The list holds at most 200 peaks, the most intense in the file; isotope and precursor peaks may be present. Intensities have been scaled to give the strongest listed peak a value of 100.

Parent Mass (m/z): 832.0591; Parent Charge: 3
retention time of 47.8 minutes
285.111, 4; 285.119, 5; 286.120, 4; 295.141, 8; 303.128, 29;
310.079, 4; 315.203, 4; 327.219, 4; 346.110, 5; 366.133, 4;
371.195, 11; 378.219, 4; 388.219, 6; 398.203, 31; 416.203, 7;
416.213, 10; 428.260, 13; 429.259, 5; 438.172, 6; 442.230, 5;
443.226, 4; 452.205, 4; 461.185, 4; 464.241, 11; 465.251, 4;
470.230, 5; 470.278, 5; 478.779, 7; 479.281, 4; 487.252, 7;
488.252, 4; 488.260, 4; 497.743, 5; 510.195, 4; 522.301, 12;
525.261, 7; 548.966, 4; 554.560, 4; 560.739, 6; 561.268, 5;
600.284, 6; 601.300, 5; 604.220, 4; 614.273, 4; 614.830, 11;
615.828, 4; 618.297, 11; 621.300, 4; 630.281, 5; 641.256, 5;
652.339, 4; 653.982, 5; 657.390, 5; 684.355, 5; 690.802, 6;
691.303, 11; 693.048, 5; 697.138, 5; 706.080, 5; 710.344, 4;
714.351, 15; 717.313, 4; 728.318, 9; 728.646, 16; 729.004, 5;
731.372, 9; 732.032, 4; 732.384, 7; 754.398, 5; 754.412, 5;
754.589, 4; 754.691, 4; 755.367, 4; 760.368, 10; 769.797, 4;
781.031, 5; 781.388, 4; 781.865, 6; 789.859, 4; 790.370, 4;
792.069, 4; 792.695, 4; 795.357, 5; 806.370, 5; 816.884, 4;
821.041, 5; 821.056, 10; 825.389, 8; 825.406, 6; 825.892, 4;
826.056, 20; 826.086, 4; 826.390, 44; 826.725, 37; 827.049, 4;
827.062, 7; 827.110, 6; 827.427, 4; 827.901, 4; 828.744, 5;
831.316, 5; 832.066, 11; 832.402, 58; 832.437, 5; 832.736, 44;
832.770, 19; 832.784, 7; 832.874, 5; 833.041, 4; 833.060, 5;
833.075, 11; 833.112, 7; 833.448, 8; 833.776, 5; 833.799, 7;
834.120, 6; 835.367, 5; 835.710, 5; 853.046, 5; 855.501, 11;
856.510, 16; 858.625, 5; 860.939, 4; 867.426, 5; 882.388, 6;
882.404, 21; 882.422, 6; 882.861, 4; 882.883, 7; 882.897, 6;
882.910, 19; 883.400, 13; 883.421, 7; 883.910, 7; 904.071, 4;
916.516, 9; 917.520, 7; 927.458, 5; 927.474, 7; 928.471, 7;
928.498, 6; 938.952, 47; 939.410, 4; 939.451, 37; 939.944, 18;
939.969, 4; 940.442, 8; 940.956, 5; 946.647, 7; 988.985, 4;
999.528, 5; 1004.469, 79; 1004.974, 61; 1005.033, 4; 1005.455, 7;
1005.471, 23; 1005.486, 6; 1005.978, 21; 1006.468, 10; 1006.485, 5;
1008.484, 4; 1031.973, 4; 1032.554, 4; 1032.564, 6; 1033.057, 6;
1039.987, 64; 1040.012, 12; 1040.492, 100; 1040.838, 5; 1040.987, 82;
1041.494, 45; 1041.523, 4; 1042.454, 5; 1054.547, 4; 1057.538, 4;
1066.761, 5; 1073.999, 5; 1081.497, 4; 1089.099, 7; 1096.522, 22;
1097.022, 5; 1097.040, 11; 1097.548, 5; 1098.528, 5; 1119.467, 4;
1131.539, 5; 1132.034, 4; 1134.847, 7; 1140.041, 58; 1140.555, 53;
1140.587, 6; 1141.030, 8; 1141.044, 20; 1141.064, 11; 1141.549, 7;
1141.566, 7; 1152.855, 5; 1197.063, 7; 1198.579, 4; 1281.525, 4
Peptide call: TNSLAMLNAC[Carbamidomethyl]DEMSTPLAEAARK, 99%
PTMs: carbamidomethylation on C10
Molecular formula: C101H172N30O37S3
Precursor error: -4.3 ppm
Explained intensity: 48%
Bonds covered: 13 of 22
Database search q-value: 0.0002
Taxon: Candidatus Lokiarchaeum
Annotation:
| m/z | ion |
|---|---|
| 285.12 | b3-H2O |
| 303.13 | b3 |
| 388.22 | a4 |
| 398.20 | b4-H2O |
| 416.21 | b4 |
| 428.26 | y8++ |
| 470.23 | b5-NH3 |
| 478.78 | y9++ |
| 479.28 | y9++ iso1 |
| 487.25 | b5 |
| 488.25 | b5 iso1 |
| 522.30 | y10++ |
| 600.28 | b6-H2O |
| 618.30 | b6 |
| 652.34 | y12++ |
| 714.35 | b7-NH3 |
| 731.37 | b7 |
| 760.37 | y21+++ |
| 789.86 | y14++ |
| 816.88 | y15-NH3++ |
| 825.39 | y15++ |
| 825.89 | y15++ iso1 |
| 826.06 | precursor-H2O+++ |
| 826.39 | precursor-NH3+++ |
| 826.73 | precursor-NH3+++ iso1 |
| 827.06 | precursor-NH3+++ iso2 |
| 832.07 | precursor+++ |
| 855.50 | y8 |
| 882.40 | y16++ |
| 938.95 | y17++ |
| 939.45 | y17++ iso1 |
| 1004.47 | y18++ |
| 1004.97 | y18++ iso1 |
| 1005.47 | y18++ iso2 |
| 1005.98 | y18++ iso3 |
| 1039.99 | y19++ |
| 1040.49 | y19++ iso1 |
| 1040.99 | y19++ iso2 |
| 1041.49 | y19++ iso3 |
| 1096.52 | y20++ |
| 1097.02 | y20++ iso1 |
| 1131.54 | y21-NH3++ |
| 1132.03 | y21-NH3++ iso1 |
| 1140.04 | y21++ |
| 1197.06 | y22++ |

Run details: The sample material stems from Candidatus Lokiarchaeum ossiferum. Recorded for this sample: material: formaldehyde-crosslinked cell lysate; treatment: IgG beads (control); extract: immunoprecipitation, on-bead digest. The sample was digested using trypsin. Acquisition was done on timsTOF HT.